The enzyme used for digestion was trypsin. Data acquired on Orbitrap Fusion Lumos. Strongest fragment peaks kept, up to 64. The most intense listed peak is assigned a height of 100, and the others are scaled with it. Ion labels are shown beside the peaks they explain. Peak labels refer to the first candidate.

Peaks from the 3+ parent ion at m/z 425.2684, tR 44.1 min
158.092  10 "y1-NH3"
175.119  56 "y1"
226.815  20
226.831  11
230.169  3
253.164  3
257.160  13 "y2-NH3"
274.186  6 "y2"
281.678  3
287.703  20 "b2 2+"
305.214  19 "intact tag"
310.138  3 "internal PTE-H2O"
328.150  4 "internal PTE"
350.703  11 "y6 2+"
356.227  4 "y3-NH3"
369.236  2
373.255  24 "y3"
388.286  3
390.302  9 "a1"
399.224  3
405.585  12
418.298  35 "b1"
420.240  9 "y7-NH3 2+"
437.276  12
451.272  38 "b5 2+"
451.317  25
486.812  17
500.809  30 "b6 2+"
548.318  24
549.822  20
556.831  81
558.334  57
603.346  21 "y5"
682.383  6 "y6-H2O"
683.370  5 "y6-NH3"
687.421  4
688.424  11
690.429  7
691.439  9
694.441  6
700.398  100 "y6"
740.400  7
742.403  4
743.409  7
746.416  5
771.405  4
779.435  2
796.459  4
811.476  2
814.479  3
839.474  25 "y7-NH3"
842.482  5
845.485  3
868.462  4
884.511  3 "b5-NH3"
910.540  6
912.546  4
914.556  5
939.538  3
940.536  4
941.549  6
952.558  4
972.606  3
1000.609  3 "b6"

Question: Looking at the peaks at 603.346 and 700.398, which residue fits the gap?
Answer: Gap 97.052: proline (P), residue mass 97.053.

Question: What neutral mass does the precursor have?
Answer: 1272.783 Da, obtained as 3 × (m/z − 1.00728).

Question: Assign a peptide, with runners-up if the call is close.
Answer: (+304.21)-LRPTEVVR 99%